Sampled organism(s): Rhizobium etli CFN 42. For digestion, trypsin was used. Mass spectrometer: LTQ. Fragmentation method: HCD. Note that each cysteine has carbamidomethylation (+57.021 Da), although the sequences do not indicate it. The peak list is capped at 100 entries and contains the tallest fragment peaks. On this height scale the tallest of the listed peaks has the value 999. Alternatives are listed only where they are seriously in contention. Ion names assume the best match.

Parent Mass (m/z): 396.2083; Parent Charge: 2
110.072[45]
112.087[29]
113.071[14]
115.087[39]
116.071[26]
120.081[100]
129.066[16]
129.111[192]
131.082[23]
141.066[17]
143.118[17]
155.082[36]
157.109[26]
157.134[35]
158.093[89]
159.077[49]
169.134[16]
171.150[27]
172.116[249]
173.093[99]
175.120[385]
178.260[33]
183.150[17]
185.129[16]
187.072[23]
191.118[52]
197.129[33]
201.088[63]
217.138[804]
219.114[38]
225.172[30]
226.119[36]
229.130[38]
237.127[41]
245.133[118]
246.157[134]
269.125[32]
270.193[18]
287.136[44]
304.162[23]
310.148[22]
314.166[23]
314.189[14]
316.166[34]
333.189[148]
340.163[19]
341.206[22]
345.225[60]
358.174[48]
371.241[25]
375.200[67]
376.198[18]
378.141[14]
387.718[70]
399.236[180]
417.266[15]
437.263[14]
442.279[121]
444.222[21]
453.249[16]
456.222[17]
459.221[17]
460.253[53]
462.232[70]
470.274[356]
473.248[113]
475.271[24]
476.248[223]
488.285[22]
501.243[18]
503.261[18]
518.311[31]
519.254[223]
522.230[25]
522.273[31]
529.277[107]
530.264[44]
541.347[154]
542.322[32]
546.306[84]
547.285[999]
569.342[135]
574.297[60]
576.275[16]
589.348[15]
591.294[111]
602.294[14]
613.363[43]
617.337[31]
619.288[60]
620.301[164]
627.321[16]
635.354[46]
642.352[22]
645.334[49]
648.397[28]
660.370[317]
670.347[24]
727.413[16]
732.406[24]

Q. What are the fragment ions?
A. 547.285 y5; 217.138 a2; 175.120 y1; 660.370 y6; 476.248 y4; 245.133 b2; 529.277 y5-H2O; 173.093 internal-AT; 158.093 y1-NH3; 375.200 y3; 201.088 internal-AE; 358.174 y3-NH3; 287.136 y2-NH3; 155.082 internal-AT-H2O; 157.134 internal-LA-CO; 316.166 b3; 112.087 R-NH3 immonium; 157.109 y1-H2O; 304.162 y2; 642.352 y6-H2O; 459.221 y4-NH3; 185.129 internal-LA

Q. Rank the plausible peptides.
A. MLATAER - confident
Probable second peptide in the scan: RLEAVTGESAR, 3+, precursor 396.88. Ions: 246.157 y2; 270.193 b2; 333.189 y3; 399.236 b3; 462.232 y4; 470.274 b4; 519.254 y5; 569.342 b5; 620.301 y6; 727.413 b7